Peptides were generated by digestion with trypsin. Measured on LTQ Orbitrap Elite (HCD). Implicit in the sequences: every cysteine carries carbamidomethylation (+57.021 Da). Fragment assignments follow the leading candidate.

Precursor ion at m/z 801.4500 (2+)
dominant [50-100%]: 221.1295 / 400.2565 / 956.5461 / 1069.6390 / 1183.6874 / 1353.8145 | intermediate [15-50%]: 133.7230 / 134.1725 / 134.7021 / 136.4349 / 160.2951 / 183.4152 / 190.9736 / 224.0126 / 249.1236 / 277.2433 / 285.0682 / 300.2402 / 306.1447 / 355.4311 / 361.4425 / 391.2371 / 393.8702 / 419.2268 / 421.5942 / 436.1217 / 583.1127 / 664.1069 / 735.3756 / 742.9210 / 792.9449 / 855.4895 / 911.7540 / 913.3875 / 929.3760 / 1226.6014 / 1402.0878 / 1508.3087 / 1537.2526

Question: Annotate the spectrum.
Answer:
ion	m/z
a2	221.1295
b2	249.1236
b3	306.1447
a4	391.2371
y4	400.2565
b4	419.2268
prec-NH3^2	792.9449
y7	855.4895
y8	956.5461
y9	1069.6390
y10	1183.6874

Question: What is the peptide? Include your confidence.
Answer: TFGLNLTNK(+100.02)IGPVK
Match confidence: very high
Other possibilities: none found

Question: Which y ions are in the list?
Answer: y4, y7, y8, y9 and y10.

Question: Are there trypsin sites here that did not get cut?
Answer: None were missed.